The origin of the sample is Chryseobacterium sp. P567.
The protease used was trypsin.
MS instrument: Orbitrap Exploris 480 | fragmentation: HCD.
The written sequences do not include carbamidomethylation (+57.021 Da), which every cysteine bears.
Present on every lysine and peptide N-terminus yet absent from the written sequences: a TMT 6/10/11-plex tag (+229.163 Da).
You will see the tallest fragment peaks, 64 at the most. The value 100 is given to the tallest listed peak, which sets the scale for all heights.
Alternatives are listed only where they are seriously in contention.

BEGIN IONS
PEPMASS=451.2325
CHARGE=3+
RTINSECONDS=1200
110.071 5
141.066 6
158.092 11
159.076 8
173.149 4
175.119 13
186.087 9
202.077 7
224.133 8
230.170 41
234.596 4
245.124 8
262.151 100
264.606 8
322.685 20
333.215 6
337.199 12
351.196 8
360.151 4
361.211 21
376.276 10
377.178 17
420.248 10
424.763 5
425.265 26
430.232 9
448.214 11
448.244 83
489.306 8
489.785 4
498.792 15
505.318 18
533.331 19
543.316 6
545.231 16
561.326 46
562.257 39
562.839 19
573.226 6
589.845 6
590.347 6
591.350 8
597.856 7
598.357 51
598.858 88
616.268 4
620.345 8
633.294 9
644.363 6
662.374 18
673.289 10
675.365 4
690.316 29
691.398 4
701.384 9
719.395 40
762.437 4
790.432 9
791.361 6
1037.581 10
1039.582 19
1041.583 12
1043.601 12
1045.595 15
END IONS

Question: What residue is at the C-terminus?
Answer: Residue: arginine (R).

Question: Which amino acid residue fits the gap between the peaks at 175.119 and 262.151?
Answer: Spacing 87.032 -> serine (S), residue mass 87.032.

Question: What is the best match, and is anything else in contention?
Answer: {"MSLTGANADSR": "confident, 99%"}

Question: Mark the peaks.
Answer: 175.119: y1, 262.151: y2, 377.178: y3, 448.214: y4, 562.257: y5, 633.294: y6, 690.316: y7, 791.361: y8, 361.211: b1, 448.244: b2, 561.326: b3, 662.374: b4, 719.395: b5, 790.432: b6, 158.092: y1-NH3, 245.124: y2-NH3, 360.151: y3-NH3, 545.231: y5-NH3, 616.268: y6-NH3, 673.289: y7-NH3, 430.232: b2-H2O, 543.316: b3-H2O, 644.363: b4-H2O, 701.384: b5-H2O, 333.215: a1, 420.248: a2, 533.331: a3, 691.398: a5, 762.437: a6, 141.066: internal TG-H2O, 159.076: internal TG, 186.087: internal AN, 230.170: cleaved tag